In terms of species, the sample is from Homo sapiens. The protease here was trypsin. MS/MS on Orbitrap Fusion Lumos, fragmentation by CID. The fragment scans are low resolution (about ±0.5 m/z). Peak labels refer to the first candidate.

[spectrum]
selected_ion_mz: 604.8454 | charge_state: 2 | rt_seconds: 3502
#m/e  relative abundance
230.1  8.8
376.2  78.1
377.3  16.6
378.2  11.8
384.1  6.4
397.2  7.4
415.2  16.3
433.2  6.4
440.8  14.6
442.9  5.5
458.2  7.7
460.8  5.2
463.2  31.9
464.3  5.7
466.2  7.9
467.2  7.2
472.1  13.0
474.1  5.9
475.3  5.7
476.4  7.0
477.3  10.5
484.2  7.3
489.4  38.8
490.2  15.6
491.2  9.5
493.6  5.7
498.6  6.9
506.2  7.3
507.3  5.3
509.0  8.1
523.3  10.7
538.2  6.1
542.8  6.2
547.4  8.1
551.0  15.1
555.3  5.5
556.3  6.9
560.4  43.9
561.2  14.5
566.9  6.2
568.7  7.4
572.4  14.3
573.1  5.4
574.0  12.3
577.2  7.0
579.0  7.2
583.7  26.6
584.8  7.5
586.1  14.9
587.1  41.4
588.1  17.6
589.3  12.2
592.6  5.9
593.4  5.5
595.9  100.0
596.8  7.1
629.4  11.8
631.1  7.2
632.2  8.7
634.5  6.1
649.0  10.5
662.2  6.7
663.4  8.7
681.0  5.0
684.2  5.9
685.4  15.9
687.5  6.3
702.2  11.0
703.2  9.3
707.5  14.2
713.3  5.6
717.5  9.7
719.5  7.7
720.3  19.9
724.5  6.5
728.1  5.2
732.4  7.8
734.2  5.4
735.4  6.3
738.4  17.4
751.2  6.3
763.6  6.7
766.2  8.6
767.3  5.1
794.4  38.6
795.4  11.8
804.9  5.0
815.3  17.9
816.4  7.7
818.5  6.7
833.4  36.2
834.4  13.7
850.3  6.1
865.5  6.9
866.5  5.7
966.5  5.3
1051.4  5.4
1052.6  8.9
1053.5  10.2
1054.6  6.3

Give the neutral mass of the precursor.
The neutral mass is 1207.676 Da, from (m/z − 1.00728) × 2.

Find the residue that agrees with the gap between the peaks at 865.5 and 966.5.
The two peaks differ by 101.0; this matches threonine (T), residue mass 101.0.

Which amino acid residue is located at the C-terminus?
The residue is lysine (K).

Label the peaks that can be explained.
| m/z | ion |
|---|---|
| 376.2 | y1 |
| 377.3 | y1 isotope |
| 397.2 | b5-18 |
| 415.2 | b5 |
| 484.2 | b6-18 |
| 489.4 | y2 |
| 490.2 | y2 isotope |
| 560.4 | y3 |
| 561.2 | y3 isotope |
| 595.9 | parent-18^2 |
| 632.2 | b7-17 |
| 702.2 | b8-18 |
| 707.5 | y4 |
| 720.3 | b8 |
| 794.4 | y5 |
| 795.4 | y5 isotope |
| 815.3 | b9-18 |
| 833.4 | b9 |
| 834.4 | b9 isotope |
| 865.5 | y6 |
| 966.5 | y7 |

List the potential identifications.
GGQTASFALK[TMT6plex], near certain, 99%

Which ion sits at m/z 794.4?
m/z 794.4 is assigned as y5, that is, the last 5 residues (SFALK), charge 1+.

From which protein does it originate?
GTP-binding protein 1 (GTPBP1, O00178), residues 457 to 466.

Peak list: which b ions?
b5, b8 and b9.

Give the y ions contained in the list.
y1, y2, y3, y4, y5, y6 and y7.